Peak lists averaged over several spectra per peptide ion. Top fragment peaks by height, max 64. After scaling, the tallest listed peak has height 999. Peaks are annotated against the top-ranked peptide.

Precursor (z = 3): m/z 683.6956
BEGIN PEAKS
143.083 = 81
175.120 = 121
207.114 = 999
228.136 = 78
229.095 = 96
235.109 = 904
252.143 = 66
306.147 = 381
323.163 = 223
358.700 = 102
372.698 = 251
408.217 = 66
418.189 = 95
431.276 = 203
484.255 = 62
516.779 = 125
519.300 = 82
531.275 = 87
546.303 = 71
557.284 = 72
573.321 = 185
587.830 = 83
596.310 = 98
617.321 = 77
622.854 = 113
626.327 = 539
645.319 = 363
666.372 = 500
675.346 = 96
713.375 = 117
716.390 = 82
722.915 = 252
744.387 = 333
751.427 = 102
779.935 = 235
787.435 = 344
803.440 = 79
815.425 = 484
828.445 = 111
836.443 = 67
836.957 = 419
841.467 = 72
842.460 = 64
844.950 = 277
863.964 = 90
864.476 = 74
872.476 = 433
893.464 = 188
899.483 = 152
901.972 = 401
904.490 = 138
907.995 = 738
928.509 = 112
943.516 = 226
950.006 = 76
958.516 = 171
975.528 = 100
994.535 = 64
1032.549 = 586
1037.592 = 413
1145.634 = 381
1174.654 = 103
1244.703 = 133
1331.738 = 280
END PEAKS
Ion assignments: 175.120 [y1], 431.276 [y3], 546.303 [y4], 675.346 [y5], 803.440 [y6], 904.490 [y7], 975.528 [y8], 1032.549 [y9], 516.779 [y9^2+], 573.321 [y10^2+], 1244.703 [y11], 622.854 [y11^2+], 1331.738 [y12], 666.372 [y12^2+], 722.915 [y13^2+], 779.935 [y14^2+], 836.957 [y15^2+], 872.476 [y16^2+], 907.995 [y17^2+], 943.516 [y18^2+], 235.109 [b2], 306.147 [b3], 828.445 [y15-NH3^2+], 863.964 [y16-NH3^2+], 899.483 [y17-NH3^2+], 207.114 [a2], 143.083 [AA internal], 228.136 [NL internal], 229.095 [NN internal], 864.476 [y16-NH3^2+ isotope]
Leading candidate: YAAANNLSVIGATKEDKQR (prob. 99%)
Molecular formula: C87H145N27O30; Monoisotopic mass: 2048.0651 Da; Share of listed intensity explained: 57%; Backbone bonds with an ion: 17 of 18; From protein: DNA damage-inducible protein I (dinI, P0ABR1); Protein positions: 44-62; Residues whose order the peaks leave open: K17-Q18

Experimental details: Species sampled: Escherichia coli. MS2 fragmentation method: HCD.